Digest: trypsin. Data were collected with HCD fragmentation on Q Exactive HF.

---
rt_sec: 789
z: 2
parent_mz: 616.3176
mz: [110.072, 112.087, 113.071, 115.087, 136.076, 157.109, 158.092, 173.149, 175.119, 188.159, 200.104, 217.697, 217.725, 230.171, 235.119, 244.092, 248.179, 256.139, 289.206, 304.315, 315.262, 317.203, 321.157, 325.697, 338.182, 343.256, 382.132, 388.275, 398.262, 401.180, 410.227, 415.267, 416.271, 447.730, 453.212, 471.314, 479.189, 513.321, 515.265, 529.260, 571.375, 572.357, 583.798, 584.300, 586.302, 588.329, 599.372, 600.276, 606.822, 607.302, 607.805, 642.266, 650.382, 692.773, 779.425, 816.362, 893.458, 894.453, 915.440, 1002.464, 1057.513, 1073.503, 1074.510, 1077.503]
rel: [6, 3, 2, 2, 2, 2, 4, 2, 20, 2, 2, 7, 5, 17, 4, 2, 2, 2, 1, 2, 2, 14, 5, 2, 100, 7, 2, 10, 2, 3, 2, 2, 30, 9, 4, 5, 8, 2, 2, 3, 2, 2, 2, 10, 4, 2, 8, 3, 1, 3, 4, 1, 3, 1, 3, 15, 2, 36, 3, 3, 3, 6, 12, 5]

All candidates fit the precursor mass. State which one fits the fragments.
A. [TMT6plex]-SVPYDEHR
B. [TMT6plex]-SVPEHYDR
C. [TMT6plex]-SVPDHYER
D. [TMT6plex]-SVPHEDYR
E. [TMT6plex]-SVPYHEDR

Candidate D. Matches (b and y ions) = 8 for A, 10 for B, 8 for C, 15 for D and 8 for E.

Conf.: very high
Annotation:
175.119: y1
338.182: y2
453.212: y3
816.362: y6
915.440: y7
317.203: b1
416.271: b2
513.321: b3
650.382: b4
325.697: b4²⁺
779.425: b5
894.453: b6
447.730: b6²⁺
1057.513: b7
529.260: b7²⁺
157.109: y1-H2O
158.092: y1-NH3
321.157: y2-NH3
398.262: b2-H2O
289.206: a1
388.275: a2
607.805: precursor-NH3²⁺
235.119: int PH
479.189: int PHED
110.072: Imm-H
112.087: Imm-R-NH3
136.076: Imm-Y
230.171: cleaved tag